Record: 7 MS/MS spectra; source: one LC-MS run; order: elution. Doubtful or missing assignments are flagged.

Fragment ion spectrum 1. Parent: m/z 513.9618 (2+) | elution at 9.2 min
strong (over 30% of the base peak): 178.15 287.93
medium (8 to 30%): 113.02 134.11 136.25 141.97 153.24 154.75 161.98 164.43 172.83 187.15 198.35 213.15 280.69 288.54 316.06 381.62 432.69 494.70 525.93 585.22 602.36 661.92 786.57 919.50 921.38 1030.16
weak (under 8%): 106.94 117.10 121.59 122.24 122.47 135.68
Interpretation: no reliable match

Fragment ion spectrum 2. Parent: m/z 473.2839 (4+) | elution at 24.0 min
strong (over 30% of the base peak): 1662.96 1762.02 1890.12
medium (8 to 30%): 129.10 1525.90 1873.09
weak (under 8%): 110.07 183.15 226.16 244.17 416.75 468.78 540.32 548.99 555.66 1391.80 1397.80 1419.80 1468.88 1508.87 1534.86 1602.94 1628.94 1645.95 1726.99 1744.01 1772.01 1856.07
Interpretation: KVHGSLARAGKVRGQTPK
Confidence: good
Mass error: -0.3 ppm
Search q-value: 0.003
Residues whose order the peaks leave open: S5-T16
Peak identities: 244.17 -> y2; 1468.88 -> y14; 1525.90 -> y15; 1662.96 -> y16; 1762.02 -> y17; 1744.01 -> b17; 129.10 -> y1-H2O; 226.16 -> y2-H2O; 1508.87 -> y15-NH3; 416.75 -> b8-NH3++; 1628.94 -> b16-H2O; 1726.99 -> b17-NH3; 468.78 -> p-H2O++++; 1890.12 -> p; 110.07 -> Imm-H

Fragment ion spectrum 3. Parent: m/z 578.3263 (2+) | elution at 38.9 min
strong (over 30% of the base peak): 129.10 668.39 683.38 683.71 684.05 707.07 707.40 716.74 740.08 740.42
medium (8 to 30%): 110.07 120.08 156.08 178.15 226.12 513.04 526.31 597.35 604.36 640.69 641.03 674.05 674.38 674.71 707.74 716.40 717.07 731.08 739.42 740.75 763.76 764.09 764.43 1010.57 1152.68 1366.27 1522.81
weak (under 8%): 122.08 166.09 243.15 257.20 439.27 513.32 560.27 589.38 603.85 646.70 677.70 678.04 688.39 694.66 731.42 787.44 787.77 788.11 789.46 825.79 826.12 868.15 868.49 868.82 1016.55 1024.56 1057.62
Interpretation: unassigned

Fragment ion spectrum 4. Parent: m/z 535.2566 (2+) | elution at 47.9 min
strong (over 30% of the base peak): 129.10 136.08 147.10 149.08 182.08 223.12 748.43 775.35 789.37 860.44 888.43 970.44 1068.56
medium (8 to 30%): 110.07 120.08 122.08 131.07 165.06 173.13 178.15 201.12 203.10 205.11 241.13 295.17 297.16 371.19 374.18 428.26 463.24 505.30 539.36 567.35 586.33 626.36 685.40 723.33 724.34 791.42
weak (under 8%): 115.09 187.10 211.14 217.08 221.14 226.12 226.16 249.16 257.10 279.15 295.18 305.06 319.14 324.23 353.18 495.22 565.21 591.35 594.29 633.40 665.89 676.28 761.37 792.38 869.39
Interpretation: CCTEKLPLY
Confidence: tentative
Peak identities: 182.08 -> y1; 295.17 -> y2; 505.30 -> y4; 633.40 -> y5; 565.21 -> b5; 775.35 -> b7; 888.43 -> b8; 860.44 -> a8; 324.23 -> int(LPL); 136.08 -> Imm-Y

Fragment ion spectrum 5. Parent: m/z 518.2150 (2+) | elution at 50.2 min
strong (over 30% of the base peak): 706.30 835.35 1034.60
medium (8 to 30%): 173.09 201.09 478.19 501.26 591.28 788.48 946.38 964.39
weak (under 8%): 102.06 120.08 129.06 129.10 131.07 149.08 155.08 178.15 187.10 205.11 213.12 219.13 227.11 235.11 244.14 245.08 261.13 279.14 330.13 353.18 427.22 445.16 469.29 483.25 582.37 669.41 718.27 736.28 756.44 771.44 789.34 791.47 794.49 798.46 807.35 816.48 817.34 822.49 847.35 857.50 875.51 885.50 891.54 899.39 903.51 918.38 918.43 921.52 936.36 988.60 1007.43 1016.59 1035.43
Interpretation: EAEDSDRDV
Confidence: tentative
Other candidates: AEEDSDRDV, speculative
These differ by one swap of neighbours.
Peak identities (best match): 591.28 -> y5; 706.30 -> y6; 835.35 -> y7; 201.09 -> b2; 330.13 -> b3; 445.16 -> b4; 817.34 -> y7-H2O; 102.06 -> a1; 173.09 -> a2; 1035.43 -> p; 245.08 -> int(ED)

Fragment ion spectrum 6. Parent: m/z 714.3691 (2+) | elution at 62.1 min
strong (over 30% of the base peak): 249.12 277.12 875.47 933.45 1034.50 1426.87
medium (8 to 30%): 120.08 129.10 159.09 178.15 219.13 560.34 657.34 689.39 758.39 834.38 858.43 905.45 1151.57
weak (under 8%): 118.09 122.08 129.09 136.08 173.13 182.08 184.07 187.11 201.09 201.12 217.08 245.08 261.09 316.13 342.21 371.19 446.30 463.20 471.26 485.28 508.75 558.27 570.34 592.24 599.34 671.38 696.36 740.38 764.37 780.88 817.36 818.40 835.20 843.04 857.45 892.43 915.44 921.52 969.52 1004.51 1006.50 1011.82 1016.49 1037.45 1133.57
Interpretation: none found

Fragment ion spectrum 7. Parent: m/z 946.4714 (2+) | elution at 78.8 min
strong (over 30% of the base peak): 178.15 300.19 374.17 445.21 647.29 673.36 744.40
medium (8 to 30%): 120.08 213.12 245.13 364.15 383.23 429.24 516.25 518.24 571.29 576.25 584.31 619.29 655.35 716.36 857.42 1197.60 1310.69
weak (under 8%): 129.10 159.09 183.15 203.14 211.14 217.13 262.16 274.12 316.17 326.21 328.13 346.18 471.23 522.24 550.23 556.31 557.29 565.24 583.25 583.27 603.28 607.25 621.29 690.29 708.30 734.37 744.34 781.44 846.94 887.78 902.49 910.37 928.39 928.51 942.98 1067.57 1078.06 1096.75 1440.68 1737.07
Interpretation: unassigned

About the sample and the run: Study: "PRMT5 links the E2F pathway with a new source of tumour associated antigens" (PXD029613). Source species: Homo sapiens. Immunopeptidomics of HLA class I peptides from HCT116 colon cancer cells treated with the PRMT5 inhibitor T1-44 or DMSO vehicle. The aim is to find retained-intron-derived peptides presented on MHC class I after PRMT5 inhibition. The sample: strain: HCT116; material: colon cancer cells. Digestion enzyme: none used. Tandem mass spectra were obtained on Orbitrap Fusion Lumos.